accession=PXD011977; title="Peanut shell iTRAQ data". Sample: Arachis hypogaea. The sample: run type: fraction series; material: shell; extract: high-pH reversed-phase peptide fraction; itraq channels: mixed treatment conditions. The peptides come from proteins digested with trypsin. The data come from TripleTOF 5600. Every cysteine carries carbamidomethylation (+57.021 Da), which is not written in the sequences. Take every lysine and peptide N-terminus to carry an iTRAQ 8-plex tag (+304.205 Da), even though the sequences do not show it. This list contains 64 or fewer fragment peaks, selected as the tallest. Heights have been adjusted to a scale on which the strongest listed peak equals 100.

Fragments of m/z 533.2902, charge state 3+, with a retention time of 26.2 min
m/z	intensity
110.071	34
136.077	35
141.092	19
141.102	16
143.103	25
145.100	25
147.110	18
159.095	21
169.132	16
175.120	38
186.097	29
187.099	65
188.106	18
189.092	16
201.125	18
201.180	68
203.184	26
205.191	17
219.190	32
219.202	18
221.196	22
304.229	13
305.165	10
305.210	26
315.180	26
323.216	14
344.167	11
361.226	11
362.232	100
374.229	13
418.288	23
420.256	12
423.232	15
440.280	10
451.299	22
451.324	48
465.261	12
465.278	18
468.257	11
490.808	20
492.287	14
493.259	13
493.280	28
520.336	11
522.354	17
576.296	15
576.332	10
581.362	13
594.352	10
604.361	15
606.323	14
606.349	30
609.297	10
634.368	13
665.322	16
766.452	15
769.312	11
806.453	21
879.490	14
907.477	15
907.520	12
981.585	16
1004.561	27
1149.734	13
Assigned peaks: 175.120 (y1); 492.287 (y4); 606.349 (y5); 806.453 (y7); 907.520 (y8); 1004.561 (y9); 362.232 (b1); 493.280 (b2); 879.490 (b6); 576.296 (b3-H2O); 465.278 (a2); 305.210 (cleaved tag)
Proposed peptide: GMTPTSINAFVR
Reliability: secure, 99%
Not ruled out: none in contention
Modified residues: only the fixed ones
Elemental formula: C63[13C]7H116N19[15N]O20S
Precursor error: -7.1 ppm
Explained intensity: 25%
Backbone bonds with an ion: 9 of 11
Precursor neutral mass: 1596.849 Da